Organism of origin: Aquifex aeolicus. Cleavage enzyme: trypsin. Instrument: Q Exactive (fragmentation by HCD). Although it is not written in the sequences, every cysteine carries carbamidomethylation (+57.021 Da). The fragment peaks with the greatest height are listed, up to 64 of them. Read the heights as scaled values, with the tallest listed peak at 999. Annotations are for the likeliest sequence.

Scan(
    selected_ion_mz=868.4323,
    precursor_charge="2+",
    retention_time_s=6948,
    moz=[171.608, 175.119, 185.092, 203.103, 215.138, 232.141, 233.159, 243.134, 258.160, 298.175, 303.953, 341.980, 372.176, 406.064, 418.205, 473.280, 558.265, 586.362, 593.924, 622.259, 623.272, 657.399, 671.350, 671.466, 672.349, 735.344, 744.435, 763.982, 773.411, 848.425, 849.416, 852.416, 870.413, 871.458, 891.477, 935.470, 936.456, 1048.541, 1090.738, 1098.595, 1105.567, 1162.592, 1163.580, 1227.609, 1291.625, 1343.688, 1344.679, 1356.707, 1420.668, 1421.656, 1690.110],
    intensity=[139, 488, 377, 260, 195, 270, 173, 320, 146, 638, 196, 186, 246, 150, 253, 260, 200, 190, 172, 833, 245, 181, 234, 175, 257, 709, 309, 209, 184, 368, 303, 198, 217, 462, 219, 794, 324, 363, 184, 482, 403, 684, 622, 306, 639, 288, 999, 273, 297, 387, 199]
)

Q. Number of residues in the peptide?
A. Residues: 17.

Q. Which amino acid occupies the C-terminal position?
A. It is arginine (R).

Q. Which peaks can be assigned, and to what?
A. y1 at 175.119; y2 at 232.141; y4 at 418.205; y6 at 622.259; y7 at 735.344; y8 at 848.425; y9 at 935.470; y10 at 1048.541; y11 at 1105.567; y12 at 1162.592; y13 at 1291.625; y14 at 1420.668; b2 at 203.103; y6-CH4SO at 558.265; y7-CH4SO at 671.350; y9-CH4SO at 871.458; y12-CH4SO at 1098.595; b2-H2O at 185.092; b3-H2O at 298.175; b9-H2O at 870.413; int. TL at 215.138; int. LE at 243.134; int. LEE at 372.176

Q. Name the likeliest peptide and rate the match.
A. TTLEEGGLSIIGM[Oxidation]GEGR
Match confidence: 99%

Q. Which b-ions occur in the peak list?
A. b2.

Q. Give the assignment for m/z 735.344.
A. Ion: y7. m/z: 735.344. Corresponds to the last 7 residues (IGMGEGR), charge 1+.